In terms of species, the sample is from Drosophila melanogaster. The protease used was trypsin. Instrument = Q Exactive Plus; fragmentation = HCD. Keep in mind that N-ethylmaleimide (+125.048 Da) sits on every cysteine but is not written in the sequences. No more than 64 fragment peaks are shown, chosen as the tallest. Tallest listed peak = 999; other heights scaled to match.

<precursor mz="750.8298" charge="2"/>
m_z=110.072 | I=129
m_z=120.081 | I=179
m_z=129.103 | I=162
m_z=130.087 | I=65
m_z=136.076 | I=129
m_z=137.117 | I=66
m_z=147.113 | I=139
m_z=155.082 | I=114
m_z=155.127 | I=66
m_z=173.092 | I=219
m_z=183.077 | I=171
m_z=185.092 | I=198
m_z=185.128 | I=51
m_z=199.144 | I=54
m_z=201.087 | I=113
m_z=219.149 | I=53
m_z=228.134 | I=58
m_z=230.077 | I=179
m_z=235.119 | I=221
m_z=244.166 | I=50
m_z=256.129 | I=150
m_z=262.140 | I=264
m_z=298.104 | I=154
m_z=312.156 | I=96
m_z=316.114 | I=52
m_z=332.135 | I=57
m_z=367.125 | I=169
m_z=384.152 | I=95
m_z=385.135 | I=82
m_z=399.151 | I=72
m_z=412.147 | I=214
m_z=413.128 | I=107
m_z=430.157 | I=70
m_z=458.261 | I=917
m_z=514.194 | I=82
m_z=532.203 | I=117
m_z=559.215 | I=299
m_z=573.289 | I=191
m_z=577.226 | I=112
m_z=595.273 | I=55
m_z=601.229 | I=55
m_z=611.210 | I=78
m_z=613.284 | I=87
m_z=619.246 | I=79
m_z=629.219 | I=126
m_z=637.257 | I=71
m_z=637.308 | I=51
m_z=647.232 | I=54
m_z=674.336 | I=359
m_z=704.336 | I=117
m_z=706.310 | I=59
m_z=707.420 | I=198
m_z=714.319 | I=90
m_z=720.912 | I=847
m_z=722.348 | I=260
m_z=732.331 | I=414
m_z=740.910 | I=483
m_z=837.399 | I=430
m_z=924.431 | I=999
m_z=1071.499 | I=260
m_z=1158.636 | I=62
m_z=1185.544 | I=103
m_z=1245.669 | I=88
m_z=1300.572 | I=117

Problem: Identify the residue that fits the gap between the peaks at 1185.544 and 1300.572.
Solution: That is a gap of 115.028, so it matches aspartate (D) (residue mass 115.027).

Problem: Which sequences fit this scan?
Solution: EADNFSYTDPVDK (confidence 99%)

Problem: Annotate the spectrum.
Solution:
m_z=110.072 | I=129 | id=n/a
m_z=120.081 | I=179 | id=immonium F
m_z=129.103 | I=162 | id=y1-H2O
m_z=130.087 | I=65 | id=y1-NH3
m_z=136.076 | I=129 | id=immonium Y
m_z=137.117 | I=66 | id=n/a
m_z=147.113 | I=139 | id=y1
m_z=155.082 | I=114 | id=n/a
m_z=155.127 | I=66 | id=n/a
m_z=173.092 | I=219 | id=a2
m_z=183.077 | I=171 | id=b2-H2O
m_z=185.092 | I=198 | id=n/a
m_z=185.128 | I=51 | id=n/a
m_z=199.144 | I=54 | id=n/a
m_z=201.087 | I=113 | id=b2
m_z=219.149 | I=53 | id=n/a
m_z=228.134 | I=58 | id=n/a
m_z=230.077 | I=179 | id=internal DN
m_z=235.119 | I=221 | id=n/a
m_z=244.166 | I=50 | id=n/a
m_z=256.129 | I=150 | id=n/a
m_z=262.140 | I=264 | id=y2
m_z=298.104 | I=154 | id=b3-H2O
m_z=312.156 | I=96 | id=internal DPV
m_z=316.114 | I=52 | id=b3
m_z=332.135 | I=57 | id=n/a
m_z=367.125 | I=169 | id=n/a
m_z=384.152 | I=95 | id=n/a
m_z=385.135 | I=82 | id=n/a
m_z=399.151 | I=72 | id=n/a
m_z=412.147 | I=214 | id=b4-H2O
m_z=413.128 | I=107 | id=b4-NH3
m_z=430.157 | I=70 | id=b4
m_z=458.261 | I=917 | id=y4
m_z=514.194 | I=82 | id=n/a
m_z=532.203 | I=117 | id=n/a
m_z=559.215 | I=299 | id=b5-H2O
m_z=573.289 | I=191 | id=y5
m_z=577.226 | I=112 | id=b5
m_z=595.273 | I=55 | id=n/a
m_z=601.229 | I=55 | id=n/a
m_z=611.210 | I=78 | id=n/a
m_z=613.284 | I=87 | id=n/a
m_z=619.246 | I=79 | id=n/a
m_z=629.219 | I=126 | id=n/a
m_z=637.257 | I=71 | id=n/a
m_z=637.308 | I=51 | id=n/a
m_z=647.232 | I=54 | id=b6-NH3
m_z=674.336 | I=359 | id=y6
m_z=704.336 | I=117 | id=n/a
m_z=706.310 | I=59 | id=n/a
m_z=707.420 | I=198 | id=n/a
m_z=714.319 | I=90 | id=n/a
m_z=720.912 | I=847 | id=n/a
m_z=722.348 | I=260 | id=n/a
m_z=732.331 | I=414 | id=n/a
m_z=740.910 | I=483 | id=n/a
m_z=837.399 | I=430 | id=y7
m_z=924.431 | I=999 | id=y8
m_z=1071.499 | I=260 | id=y9
m_z=1158.636 | I=62 | id=n/a
m_z=1185.544 | I=103 | id=y10
m_z=1245.669 | I=88 | id=n/a
m_z=1300.572 | I=117 | id=y11

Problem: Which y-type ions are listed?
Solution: y1, y2, y4, y5, y6, y7, y8, y9, y10 and y11.

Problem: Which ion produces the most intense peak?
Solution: Identity of m/z 924.431: y8 - the last 8 residues (SYTDPVDK), charge 1+.

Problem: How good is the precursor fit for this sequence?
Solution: With a calculated m/z of 750.8281, the error comes to +2.3 ppm.